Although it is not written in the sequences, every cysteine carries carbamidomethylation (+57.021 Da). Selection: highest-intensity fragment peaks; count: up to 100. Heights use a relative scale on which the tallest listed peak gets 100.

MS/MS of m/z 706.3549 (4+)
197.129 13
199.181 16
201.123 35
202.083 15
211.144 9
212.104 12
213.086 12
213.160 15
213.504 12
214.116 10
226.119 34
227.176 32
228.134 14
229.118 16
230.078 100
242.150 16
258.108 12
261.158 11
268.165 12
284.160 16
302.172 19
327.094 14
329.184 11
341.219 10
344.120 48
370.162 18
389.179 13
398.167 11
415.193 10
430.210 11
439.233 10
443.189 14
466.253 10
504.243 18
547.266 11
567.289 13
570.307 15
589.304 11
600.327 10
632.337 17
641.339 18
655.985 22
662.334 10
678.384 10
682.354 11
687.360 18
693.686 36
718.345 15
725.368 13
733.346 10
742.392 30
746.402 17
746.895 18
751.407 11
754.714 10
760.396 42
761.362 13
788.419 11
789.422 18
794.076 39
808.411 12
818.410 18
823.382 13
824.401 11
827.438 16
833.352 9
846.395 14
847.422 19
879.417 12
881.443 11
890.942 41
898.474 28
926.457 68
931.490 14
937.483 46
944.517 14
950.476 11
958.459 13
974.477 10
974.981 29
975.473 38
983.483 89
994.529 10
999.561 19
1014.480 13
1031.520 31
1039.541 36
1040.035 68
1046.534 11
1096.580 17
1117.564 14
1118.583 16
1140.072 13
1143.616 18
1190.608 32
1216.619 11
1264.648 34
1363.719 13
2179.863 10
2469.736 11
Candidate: NDNVTSLLNASSDKFVADLWKDVDR [secure, 99%]
Mods: none
Chemical formula: C122H192N34O43
Calculated monoisotopic mass: 2821.3883 Da
Bonds covered: 19 of 24
Species: Homo sapiens
Neutral mass: 2821.390 Da
Residues the ladder does not order: N1-D2, S12-D13, D22-R25
Peak identities:
199.181,LL-CO internal
201.123,VT internal
202.083,a2
227.176,LL internal
228.134,LN internal
229.118,DL internal
230.078,b2
284.160,TSL-H2O internal
302.172,TSL internal
327.094,b3-NH3
341.219,LLN internal
344.120,b3
415.193,a4
430.210,WKD internal
443.189,b4
466.253,y7(2+)
504.243,y4
632.337,y5
655.985,y17(3+)
682.354,y11(2+)
693.686,y18(3+)
746.402,y12(2+)
760.396,y20(3+)
794.076,y21(3+)
818.410,y6
847.422,y14(2+)
890.942,y15(2+)
926.457,y16(2+)
931.490,y7
974.477,y17-H2O(2+)
974.981,y17-NH3(2+)
983.483,y17(2+)
1031.520,y18-NH3(2+)
1040.035,y18(2+)
1046.534,y8
1096.580,y19(2+)
1117.564,y9
1140.072,y20(2+)
1190.608,y21(2+)
1216.619,y10
1363.719,y11

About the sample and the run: Sample origin: Homo sapiens. The sample: material: lung tissue; clinical group: adjacent non-malignant lung tissue; method: nanoLC-MS/MS, Q Exactive Plus, data-dependent, label-free. The experiment used HCD for fragmentation.